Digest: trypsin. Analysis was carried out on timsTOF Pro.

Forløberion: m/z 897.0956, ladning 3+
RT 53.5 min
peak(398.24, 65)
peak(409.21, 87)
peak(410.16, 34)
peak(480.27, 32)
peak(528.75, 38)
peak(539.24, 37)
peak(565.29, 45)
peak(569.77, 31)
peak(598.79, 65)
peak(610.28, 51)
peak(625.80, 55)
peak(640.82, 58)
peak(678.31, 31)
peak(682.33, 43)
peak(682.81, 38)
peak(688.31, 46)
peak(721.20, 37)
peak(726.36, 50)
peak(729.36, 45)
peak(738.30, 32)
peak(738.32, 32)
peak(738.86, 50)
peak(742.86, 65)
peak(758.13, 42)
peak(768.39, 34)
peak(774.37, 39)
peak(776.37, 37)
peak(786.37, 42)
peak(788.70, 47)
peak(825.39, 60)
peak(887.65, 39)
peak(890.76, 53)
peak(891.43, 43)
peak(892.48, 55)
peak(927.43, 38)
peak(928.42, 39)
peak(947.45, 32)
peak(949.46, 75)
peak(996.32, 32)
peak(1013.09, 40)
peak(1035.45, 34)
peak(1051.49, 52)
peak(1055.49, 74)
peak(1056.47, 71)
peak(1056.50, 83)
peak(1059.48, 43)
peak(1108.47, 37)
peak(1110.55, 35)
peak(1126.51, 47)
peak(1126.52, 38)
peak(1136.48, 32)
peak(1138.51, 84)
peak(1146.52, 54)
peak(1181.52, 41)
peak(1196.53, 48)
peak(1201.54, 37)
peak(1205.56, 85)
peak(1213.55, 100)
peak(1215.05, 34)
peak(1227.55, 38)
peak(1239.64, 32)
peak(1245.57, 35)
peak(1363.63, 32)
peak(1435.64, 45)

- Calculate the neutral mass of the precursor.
  2688.265 Da, the result of (m/z minus 1.00728) times 3.

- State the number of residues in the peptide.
  Length: 23 residues.

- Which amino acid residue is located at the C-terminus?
  It is lysine (K).

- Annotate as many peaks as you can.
  1213.55: y10
409.21: y3
1205.56: b21-H2O++
1138.51: b10
1056.50: y8 iso1
1055.49: y8
398.24: b4
1146.52: y19++
1051.49: b9
738.86: b13++
1196.53: y10-NH3
682.33: b12++
1059.48: y18++
774.37: b7
927.43: y7
1126.52: y9
776.37: y13++
1245.57: y21++
1363.63: b12
569.77: b10++

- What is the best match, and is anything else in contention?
  AKPTC(pam)TTYNSPQLSAQENFQFDK
Probability: 99%

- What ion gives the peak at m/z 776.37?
  The signal at m/z 776.37 corresponds to y13++, namely the last 13 residues (PQLSAQENFQFDK), charge 2+.

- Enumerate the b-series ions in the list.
  b4, b7, b9, b10, b12 and b13.